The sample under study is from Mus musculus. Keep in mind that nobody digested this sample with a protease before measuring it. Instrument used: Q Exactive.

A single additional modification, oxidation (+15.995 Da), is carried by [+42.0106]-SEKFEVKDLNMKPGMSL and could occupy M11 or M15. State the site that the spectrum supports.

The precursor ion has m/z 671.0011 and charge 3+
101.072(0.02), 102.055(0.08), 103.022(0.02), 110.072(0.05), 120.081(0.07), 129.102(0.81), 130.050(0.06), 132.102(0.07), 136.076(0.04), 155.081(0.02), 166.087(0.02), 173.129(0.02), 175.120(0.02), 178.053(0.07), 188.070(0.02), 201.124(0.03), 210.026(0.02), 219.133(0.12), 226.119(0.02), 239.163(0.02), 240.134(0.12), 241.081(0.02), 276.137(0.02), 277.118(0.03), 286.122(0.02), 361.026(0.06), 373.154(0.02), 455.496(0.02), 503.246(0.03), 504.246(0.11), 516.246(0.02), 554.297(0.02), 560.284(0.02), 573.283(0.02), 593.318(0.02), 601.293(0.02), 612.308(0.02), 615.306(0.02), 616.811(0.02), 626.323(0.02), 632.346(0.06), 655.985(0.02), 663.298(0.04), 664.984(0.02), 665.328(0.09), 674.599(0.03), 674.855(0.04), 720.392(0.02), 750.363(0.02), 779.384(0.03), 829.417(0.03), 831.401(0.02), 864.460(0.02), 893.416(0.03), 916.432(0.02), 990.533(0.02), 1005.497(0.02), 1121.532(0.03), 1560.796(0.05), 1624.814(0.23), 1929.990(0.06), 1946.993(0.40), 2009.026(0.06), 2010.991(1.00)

For y5 at 504.246, y6 at 632.346 and b14²⁺ at 831.401, M11 gives a match and placement on M15 gives none. [+42.0106]-SEKFEVKDLNM[+15.9949]KPGMSL, with M11 as the site.

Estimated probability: 99%
Ions assigned: 2010.991 precursor; 1624.814 y14; 219.133 y2; 504.246 y5; 665.328 precursor-NH3³⁺; 102.055 a1; 132.102 y1; 120.081 F immonium; 632.346 y6; 130.050 b1; 674.855 y12²⁺; 663.298 b5; 779.384 y7; 503.246 b8²⁺; 201.124 y2-H2O; 893.416 y8; 829.417 y8-CH4SO; 1121.532 y10; 286.122 int. PGM; 1005.497 b8; 615.306 y6-NH3; 831.401 b14²⁺; 516.246 b4-H2O; 373.154 int. PGMS; 616.811 b10²⁺; 241.081 b2-H2O